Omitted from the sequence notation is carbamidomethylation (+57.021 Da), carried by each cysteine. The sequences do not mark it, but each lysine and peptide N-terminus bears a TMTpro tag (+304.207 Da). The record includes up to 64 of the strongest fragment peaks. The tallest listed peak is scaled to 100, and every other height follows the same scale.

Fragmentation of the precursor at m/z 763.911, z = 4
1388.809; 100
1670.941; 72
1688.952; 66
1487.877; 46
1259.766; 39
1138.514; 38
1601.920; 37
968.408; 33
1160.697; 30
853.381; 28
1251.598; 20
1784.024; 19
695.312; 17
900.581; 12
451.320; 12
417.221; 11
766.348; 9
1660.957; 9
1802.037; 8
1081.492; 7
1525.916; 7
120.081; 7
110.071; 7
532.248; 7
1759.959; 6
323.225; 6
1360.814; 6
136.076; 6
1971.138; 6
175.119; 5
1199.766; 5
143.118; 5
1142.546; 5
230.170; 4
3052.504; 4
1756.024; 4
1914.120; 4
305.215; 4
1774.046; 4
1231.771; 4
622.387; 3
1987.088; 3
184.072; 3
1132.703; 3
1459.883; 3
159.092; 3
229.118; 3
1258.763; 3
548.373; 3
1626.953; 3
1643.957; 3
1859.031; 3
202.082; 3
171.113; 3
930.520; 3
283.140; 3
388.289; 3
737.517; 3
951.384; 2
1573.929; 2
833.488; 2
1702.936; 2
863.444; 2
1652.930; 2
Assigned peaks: 175.119 = y1 +R, 417.221 = y3 +QN, 532.248 = y4 +D, 695.312 = y5 +Y, 766.348 = y6 +A, 853.381 = y7 +S, 968.408 = y8 +D, 1081.492 = y9 +I, 1138.514 = y10 +G, 1251.598 = y11 +L, 737.517 = b1 +K, 900.581 = b2 +Y, 1160.697 = b4 +PY, 1259.766 = b5 +V, 1388.809 = b6 +E, 1487.877 = b7 +V, 1601.920 = b8 +N, 1688.952 = b9 +S, 1802.037 = b10 +I, 951.384 = y8-NH3, 1670.941 = b9-H2O, 1784.024 = b10-H2O, 1132.703 = a4, 1231.771 = a5, 1360.814 = a6, 1459.883 = a7, 1573.929 = a8, 1660.957 = a9, 1774.046 = a10, 143.118 = internal-LG-CO, 171.113 = internal-LG, 184.072 = internal-NS-H2O, 202.082 = internal-NS, 229.118 = internal-VE, 136.076 = Imm-Y, 305.215 = tag ion
Interpretation: KYPYVEVNSILGIDSAYDQNR (0.99)
Chemical formula: C125[13C]14H216N30[15N]4O42
Theoretical neutral mass: 3051.6162 Da
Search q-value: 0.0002

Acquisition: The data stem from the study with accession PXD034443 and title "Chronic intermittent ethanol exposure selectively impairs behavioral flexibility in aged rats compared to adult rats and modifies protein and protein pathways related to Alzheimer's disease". The sample was taken from Rattus norvegicus. Conditions of this sample: material: hippocampus; time: young adult (8 weeks old at start); tmt mix: ethanol gavage and water gavage rats; fraction: 10. Cleavage enzyme: trypsin. The instrument was Q Exactive HF.